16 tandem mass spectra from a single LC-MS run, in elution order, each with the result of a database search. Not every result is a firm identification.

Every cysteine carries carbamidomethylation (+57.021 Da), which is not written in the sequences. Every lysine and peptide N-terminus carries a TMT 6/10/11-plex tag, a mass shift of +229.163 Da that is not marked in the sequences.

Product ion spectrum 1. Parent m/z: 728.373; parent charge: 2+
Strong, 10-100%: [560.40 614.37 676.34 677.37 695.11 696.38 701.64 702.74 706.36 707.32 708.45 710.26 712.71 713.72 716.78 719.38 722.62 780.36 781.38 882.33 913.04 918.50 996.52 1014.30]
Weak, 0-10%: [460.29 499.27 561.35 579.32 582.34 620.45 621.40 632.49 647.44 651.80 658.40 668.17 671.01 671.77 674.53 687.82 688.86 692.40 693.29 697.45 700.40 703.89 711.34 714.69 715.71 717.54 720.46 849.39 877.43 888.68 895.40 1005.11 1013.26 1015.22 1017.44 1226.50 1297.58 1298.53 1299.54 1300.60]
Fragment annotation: 780.36 -> y7, 895.40 -> y8, 996.52 -> y9, 460.29 -> b2, 676.34 -> b4, 918.50 -> b7, 1017.44 -> b8, 706.36 -> y6-NH3, 877.43 -> y8-H2O, 658.40 -> b4-H2O, 719.38 -> prec-H2O 2+, 677.37 -> b4 isotope, 781.38 -> y7 isotope
Interpretation: TETN(deam)GGQVTYR
Posterior probability: 0.98

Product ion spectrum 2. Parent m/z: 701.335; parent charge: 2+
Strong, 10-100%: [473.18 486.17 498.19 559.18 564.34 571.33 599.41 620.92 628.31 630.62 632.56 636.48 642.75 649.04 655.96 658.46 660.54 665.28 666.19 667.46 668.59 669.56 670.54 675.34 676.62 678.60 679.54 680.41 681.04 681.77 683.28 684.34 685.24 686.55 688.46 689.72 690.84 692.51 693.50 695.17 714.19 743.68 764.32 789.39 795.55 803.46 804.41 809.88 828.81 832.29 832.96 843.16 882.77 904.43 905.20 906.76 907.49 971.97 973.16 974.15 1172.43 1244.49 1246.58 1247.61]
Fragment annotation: 498.19 -> y3, 714.19 -> y5, 843.16 -> y6, 559.18 -> b3, 688.46 -> b4, 789.39 -> b5, 904.43 -> b6, 692.51 -> prec-H2O 2+
Interpretation: SLEETDCYR
Posterior probability: 0.55

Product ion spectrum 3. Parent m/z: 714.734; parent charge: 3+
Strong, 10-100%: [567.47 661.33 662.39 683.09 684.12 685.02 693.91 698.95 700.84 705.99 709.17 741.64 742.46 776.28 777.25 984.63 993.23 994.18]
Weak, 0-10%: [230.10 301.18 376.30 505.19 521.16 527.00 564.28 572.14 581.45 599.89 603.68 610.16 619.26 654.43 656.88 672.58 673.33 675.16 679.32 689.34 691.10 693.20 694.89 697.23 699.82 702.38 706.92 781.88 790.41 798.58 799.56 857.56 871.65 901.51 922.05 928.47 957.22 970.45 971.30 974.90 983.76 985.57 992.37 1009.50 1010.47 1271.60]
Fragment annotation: 564.28 -> y4, 1009.50 -> y9, 505.19 -> y9 2+, 684.12 -> y10 2+, 741.64 -> y11 2+, 301.18 -> b1, 661.33 -> b5, 776.28 -> b6, 567.47 -> b7 2+, 871.65 -> b13 2+, 984.63 -> b15 2+, 777.25 -> b6 isotope, 1010.47 -> y9 isotope
Interpretation: ASGTN(deam)DKPGGPHYILR
Posterior probability: 0.98

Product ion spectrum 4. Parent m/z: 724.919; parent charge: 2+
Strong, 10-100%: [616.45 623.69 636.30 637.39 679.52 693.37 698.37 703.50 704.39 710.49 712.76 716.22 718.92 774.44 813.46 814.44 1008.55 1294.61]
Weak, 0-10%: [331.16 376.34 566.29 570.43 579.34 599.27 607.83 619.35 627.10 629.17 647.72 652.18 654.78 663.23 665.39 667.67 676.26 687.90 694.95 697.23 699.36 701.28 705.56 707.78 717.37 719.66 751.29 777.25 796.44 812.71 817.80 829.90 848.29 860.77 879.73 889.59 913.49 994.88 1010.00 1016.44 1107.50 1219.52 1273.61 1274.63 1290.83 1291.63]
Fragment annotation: 579.34 -> y5, 636.30 -> y6, 751.29 -> y7, 376.34 -> y7 2+, 570.43 -> b3, 698.37 -> b4, 813.46 -> b5, 1274.63 -> b10, 619.35 -> y6-NH3, 796.44 -> b5-NH3, 716.22 -> prec-H2O 2+, 637.39 -> y6 isotope, 699.36 -> b4 isotope, 814.44 -> b5 isotope
Interpretation: LQVQN(deam)GPIGHR
Posterior probability: 0.98

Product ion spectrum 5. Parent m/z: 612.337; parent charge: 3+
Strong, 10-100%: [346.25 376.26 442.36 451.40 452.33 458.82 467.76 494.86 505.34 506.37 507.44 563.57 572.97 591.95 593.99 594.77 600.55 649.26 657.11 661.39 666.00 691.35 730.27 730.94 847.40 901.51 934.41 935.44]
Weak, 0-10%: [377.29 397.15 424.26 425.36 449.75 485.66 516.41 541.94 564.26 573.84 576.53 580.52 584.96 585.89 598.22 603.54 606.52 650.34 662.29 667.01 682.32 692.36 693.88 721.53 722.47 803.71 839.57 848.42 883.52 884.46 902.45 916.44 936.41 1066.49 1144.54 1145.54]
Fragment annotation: 376.26 -> y1, 505.34 -> y2, 691.35 -> y4, 346.25 -> y4 2+, 901.51 -> y6, 451.40 -> y6 2+, 494.86 -> y7 2+, 593.99 -> y9 2+, 649.26 -> b5, 847.40 -> b7, 424.26 -> b7 2+, 934.41 -> b8, 467.76 -> b8 2+, 516.41 -> b9 2+, 1144.54 -> b10, 572.97 -> b10 2+, 730.27 -> b13 2+, 883.52 -> y6-H2O, 916.44 -> b8-H2O, 458.82 -> b8-H2O 2+, 507.44 -> b9-H2O 2+, 721.53 -> b13-H2O 2+, 666.00 -> y11 2+ or b12 2+, 377.29 -> y1 isotope, 506.37 -> y2 isotope, 650.34 -> b5 isotope, 692.36 -> y4 isotope, 848.42 -> b7 isotope, 902.45 -> y6 isotope, 935.44 -> b8 isotope, 1145.54 -> b10 isotope
Interpretation: SSTGSPTSPLN(deam)AEK
Posterior probability: 0.98

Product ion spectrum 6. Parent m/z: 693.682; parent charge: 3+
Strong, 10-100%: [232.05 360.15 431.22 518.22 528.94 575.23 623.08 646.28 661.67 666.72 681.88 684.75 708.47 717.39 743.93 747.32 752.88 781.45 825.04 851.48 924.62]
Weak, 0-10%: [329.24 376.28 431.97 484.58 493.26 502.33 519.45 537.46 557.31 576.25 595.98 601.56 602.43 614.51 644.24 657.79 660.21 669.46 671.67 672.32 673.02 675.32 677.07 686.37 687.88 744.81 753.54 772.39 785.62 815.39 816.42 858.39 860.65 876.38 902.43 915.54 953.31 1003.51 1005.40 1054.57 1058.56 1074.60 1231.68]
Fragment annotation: 232.05 -> y2, 360.15 -> y3, 431.22 -> y4, 518.22 -> y5, 575.23 -> y6, 646.28 -> y7, 747.32 -> y8, 876.38 -> y9, 1005.40 -> y10, 815.39 -> b7, 902.43 -> b8, 1003.51 -> b9, 1074.60 -> b10, 602.43 -> b11 2+, 666.72 -> b12 2+, 717.39 -> b13 2+, 752.88 -> b14 2+, 781.45 -> b15 2+, 825.04 -> b16 2+, 924.62 -> b18 2+, 557.31 -> y6-H2O, 858.39 -> y9-H2O, 528.94 -> b10-H2O 2+, 657.79 -> b12-H2O 2+, 708.47 -> b13-H2O 2+, 743.93 -> b14-H2O 2+, 772.39 -> b15-H2O 2+, 851.48 -> b17-H2O 2+, 915.54 -> b18-H2O 2+, 576.25 -> y6 isotope
Interpretation: AGN(deam)SLAASTAEETAGSAQGR
Posterior probability: 0.90

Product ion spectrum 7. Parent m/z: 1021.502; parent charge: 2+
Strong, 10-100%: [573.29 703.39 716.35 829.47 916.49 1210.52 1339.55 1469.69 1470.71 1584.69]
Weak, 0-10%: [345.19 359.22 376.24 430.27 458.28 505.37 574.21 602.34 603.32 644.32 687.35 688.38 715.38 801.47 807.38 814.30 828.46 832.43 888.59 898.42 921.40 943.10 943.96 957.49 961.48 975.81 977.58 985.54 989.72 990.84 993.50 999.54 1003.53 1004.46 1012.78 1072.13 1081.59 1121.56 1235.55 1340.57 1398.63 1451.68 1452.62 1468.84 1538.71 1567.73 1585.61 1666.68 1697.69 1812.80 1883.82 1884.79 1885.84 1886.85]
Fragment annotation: 376.24 -> y1, 505.37 -> y2, 703.39 -> y4, 832.43 -> y5, 961.48 -> y6, 1121.56 -> y7, 1235.55 -> y8, 1398.63 -> y9, 1469.69 -> y10, 1584.69 -> y11, 1697.69 -> y12, 345.19 -> b1, 458.28 -> b2, 573.29 -> b3, 644.32 -> b4, 807.38 -> b5, 921.40 -> b6, 1081.59 -> b7, 1210.52 -> b8, 1339.55 -> b9, 1666.68 -> b12, 359.22 -> y1-NH3, 1451.68 -> y10-H2O, 1452.62 -> y10-NH3, 1567.73 -> y11-NH3, 430.27 -> a2, 1012.78 -> prec-H2O 2+, 574.21 -> b3 isotope, 1340.57 -> b9 isotope, 1470.71 -> y10 isotope, 1585.61 -> y11 isotope
Interpretation: DIN(deam)AYNCEEPTEK
Posterior probability: 0.99

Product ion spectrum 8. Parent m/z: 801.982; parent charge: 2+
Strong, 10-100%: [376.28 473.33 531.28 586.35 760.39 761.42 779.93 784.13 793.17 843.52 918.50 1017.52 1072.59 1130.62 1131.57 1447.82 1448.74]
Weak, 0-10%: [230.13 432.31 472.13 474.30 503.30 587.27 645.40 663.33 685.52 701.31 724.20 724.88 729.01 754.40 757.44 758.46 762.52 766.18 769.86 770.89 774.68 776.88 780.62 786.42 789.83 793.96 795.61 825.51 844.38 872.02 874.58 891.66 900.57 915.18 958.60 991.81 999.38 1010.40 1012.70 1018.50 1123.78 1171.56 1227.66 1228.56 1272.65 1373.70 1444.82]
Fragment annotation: 376.28 -> y1, 473.33 -> y2, 586.35 -> y3, 685.52 -> y4, 786.42 -> y5, 843.52 -> y6, 958.60 -> y7, 1072.59 -> y8, 1171.56 -> y9, 1272.65 -> y10, 432.31 -> b2, 531.28 -> b3, 645.40 -> b4, 760.39 -> b5, 918.50 -> b7, 1017.52 -> b8, 1130.62 -> b9, 1227.66 -> b10, 825.51 -> y6-H2O, 900.57 -> b7-H2O, 999.38 -> b8-H2O, 503.30 -> a3, 793.17 -> prec-H2O 2+, 474.30 -> y2 isotope, 587.27 -> y3 isotope, 761.42 -> b5 isotope, 844.38 -> y6 isotope, 1018.50 -> b8 isotope, 1131.57 -> b9 isotope, 1228.56 -> b10 isotope
Interpretation: TTVNN(deam)GTVLPK
Posterior probability: 0.99

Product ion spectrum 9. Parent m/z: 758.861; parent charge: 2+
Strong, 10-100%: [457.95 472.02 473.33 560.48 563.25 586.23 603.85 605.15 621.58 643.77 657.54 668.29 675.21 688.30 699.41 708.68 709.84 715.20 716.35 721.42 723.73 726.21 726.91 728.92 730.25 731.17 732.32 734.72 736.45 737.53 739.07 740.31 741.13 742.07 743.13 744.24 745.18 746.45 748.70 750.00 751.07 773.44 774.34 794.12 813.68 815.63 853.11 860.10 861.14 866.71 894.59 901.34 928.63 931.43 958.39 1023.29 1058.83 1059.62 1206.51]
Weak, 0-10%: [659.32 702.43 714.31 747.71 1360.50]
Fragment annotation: 457.95 -> y3, 586.23 -> y4, 744.24 -> y6, 958.39 -> y8, 773.44 -> b5, 931.43 -> b7, 1059.62 -> b8, 1206.51 -> b9, 750.00 -> prec-H2O 2+, 745.18 -> y6 isotope, 774.34 -> b5 isotope
Interpretation: LESDVSAQM(ox)EY
Posterior probability: 0.99

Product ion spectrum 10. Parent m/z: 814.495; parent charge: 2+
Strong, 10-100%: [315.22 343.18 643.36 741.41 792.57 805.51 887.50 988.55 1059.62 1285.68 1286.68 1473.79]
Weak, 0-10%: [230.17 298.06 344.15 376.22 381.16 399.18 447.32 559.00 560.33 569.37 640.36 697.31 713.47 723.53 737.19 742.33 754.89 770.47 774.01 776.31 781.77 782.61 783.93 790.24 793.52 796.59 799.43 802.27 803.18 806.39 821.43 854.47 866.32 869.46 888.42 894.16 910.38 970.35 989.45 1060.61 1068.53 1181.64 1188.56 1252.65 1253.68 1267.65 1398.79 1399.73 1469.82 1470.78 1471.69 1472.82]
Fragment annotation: no assignments
Interpretation: no reliable match

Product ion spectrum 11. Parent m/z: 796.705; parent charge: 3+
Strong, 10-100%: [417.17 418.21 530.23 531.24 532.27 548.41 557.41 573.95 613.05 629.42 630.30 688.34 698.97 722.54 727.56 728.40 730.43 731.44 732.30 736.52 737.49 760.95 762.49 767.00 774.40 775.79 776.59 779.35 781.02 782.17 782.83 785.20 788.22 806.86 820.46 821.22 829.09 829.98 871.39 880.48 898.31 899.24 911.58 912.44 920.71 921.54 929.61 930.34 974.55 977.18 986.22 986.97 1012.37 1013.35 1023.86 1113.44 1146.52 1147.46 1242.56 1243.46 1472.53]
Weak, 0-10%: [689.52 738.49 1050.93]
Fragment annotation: 418.21 -> y3, 531.24 -> y4, 630.30 -> y5, 731.44 -> y6, 974.55 -> y8, 1146.52 -> y10, 573.95 -> y10 2+, 898.31 -> b5, 1012.37 -> b6, 1113.44 -> b7, 1242.56 -> b8, 736.52 -> b11 2+, 929.61 -> b14 2+, 986.22 -> b15 2+, 698.97 -> b10-H2O 2+, 820.46 -> b12-H2O 2+, 920.71 -> b14-H2O 2+, 532.27 -> y4 isotope, 732.30 -> y6 isotope, 1013.35 -> b6 isotope, 1147.46 -> y10 isotope, 1243.46 -> b8 isotope
Interpretation: VYCDMNTEN(deam)GGWTVIQN(deam)R
Posterior probability: 0.40
Also possible: VYCDMNTEN(deam)GGWTVIQ(deam)NR, 0.30
Same sequence; the site is what is uncertain.

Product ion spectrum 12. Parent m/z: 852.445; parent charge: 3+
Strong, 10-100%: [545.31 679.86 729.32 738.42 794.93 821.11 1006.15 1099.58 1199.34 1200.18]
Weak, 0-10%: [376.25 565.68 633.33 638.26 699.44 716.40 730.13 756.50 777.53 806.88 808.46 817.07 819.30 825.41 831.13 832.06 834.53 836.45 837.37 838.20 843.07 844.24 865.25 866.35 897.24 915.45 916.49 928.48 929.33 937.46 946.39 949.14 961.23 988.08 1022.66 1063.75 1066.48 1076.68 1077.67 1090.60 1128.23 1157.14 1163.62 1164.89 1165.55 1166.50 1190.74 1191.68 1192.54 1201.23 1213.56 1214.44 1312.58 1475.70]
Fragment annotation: 376.25 -> y1, 633.33 -> y3, 915.45 -> y6, 1066.48 -> y7, 1213.56 -> y8, 1312.58 -> y9, 949.14 -> y15 2+, 1006.15 -> y16 2+, 1063.75 -> y17 2+, 1128.23 -> y18 2+, 545.31 -> b3, 946.39 -> b7, 565.68 -> b9 2+, 821.11 -> b13 2+, 1090.60 -> b18 2+, 729.32 -> y4-H2O, 730.13 -> y4-H2O isotope, 916.49 -> y6 isotope, 1214.44 -> y8 isotope
Interpretation: AEDNADTLALVFEAPNQEK, carrying a sodium ion in place of a proton (+21.982 Da) at an undetermined site
Posterior probability: 0.90

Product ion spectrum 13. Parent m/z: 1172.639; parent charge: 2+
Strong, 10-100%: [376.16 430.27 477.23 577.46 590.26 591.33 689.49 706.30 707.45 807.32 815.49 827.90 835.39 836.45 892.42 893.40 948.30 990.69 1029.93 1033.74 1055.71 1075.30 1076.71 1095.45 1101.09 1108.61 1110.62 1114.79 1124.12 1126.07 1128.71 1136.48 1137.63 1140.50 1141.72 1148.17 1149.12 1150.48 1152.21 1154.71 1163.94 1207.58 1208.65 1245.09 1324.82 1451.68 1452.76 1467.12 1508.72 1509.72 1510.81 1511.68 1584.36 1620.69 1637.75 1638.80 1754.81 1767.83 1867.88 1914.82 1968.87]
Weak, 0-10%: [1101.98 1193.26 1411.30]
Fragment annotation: 376.16 -> y1, 477.23 -> y2, 590.26 -> y3, 689.49 -> y4, 1208.65 -> y8, 1452.76 -> y10, 1509.72 -> y11, 1638.80 -> y12, 1767.83 -> y13, 1914.82 -> y14, 430.27 -> b2, 577.46 -> b3, 706.30 -> b4, 835.39 -> b5, 892.42 -> b6, 1136.48 -> b8, 1508.72 -> b11, 1754.81 -> b13, 1867.88 -> b14, 1968.87 -> b15, 1620.69 -> y12-H2O, 1637.75 -> b12-H2O, 807.32 -> a5, 707.45 -> b4 isotope, 1510.81 -> y11 isotope
Interpretation: VTFEEGPFPCN(deam)FVLTK
Posterior probability: 0.90

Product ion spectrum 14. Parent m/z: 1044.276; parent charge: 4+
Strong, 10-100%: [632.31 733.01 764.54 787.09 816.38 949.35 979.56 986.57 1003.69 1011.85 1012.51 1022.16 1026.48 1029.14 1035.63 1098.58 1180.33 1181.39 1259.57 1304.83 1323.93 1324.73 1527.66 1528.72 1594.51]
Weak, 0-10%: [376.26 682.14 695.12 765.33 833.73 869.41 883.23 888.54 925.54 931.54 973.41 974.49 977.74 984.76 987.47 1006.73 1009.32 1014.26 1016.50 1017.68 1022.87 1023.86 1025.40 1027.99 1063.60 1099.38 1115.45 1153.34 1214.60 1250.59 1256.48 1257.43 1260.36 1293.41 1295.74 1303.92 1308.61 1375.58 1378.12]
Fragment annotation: 632.31 -> y5, 986.57 -> y8, 1115.45 -> y9, 1527.66 -> y13, 764.54 -> y13 2+, 816.38 -> b3, 682.14 -> b8 2+, 949.35 -> b12 2+, 984.76 -> b13 2+, 1180.33 -> b16 2+, 1259.57 -> b18 2+, 1323.93 -> b19 2+, 1594.51 -> b24 2+, 1214.60 -> b17-H2O 2+, 1098.58 -> b15 2+ or y9-NH3, 987.47 -> y8 isotope, 1528.72 -> y13 isotope
Interpretation: NKDGYVQVEEYIADLYSAEPGEEEPAWVQTER via the M+1 peak
Posterior probability: 0.85

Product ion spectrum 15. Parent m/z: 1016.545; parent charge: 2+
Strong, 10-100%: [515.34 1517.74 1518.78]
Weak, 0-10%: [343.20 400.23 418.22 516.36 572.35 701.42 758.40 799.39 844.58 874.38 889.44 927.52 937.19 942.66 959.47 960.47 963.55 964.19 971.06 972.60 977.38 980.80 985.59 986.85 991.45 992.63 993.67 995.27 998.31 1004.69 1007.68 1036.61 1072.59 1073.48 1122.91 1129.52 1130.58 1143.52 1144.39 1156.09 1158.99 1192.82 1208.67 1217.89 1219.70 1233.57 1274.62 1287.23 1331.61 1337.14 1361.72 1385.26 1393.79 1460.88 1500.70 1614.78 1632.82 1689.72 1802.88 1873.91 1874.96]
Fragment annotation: 515.34 -> y5, 701.42 -> y6, 758.40 -> y7, 1233.57 -> y11, 1361.72 -> y12, 1517.74 -> y14, 1632.82 -> y15, 1689.72 -> y16, 343.20 -> b1, 400.23 -> b2, 572.35 -> b4, 799.39 -> b6, 959.47 -> b7, 1072.59 -> b8, 1143.52 -> b9, 1274.62 -> b10, 1331.61 -> b11, 1614.78 -> y15-H2O, 1007.68 -> prec-H2O 2+, 516.36 -> y5 isotope, 1144.39 -> b9 isotope, 1518.78 -> y14 isotope
Interpretation: LGN(deam)GVQCLAMGWGLLGR
Posterior probability: 0.85

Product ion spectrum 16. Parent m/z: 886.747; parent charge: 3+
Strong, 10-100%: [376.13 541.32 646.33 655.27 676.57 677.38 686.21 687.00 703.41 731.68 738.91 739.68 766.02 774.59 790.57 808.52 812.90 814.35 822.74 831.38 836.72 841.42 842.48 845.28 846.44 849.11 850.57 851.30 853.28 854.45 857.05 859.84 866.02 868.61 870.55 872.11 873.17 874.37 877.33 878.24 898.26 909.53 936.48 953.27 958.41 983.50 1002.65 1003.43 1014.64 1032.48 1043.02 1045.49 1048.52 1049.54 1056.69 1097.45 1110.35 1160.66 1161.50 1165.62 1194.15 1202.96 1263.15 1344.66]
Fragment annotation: 655.27 -> y6, 841.42 -> y7, 898.26 -> y8, 1045.49 -> b6, 1160.66 -> b7, 738.91 -> b10 2+, 774.59 -> b11 2+, 831.38 -> b12 2+, 909.53 -> b14 2+, 1002.65 -> b15 2+, 1161.50 -> b18 2+, 872.11 -> b13-H2O 2+
Interpretation: VYINYYDMNAANVGWN(deam)N(deam)STFA
Posterior probability: 0.80

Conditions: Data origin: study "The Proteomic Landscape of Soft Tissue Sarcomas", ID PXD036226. The sample was sourced from Homo sapiens. Proteomic profiling of formalin-fixed paraffin-embedded tumour specimens from 321 soft tissue sarcoma patients across 11 histological subtypes, to find molecular subgroups and prognostic signatures. Samples were multiplexed with TMT 11-plex alongside a pooled reference channel and fractionated, so each run holds a mix of patients. The sample: material: formalin-fixed paraffin-embedded tumour tissue; clinical group: soft tissue sarcoma; mixed: 10 sarcoma patient samples plus pooled reference; fraction: high-pH fraction 05. Proteolysis: trypsin. MS2 spectra: CID, acquired on Orbitrap Fusion Lumos. Fragment tolerance: 0.5 m/z.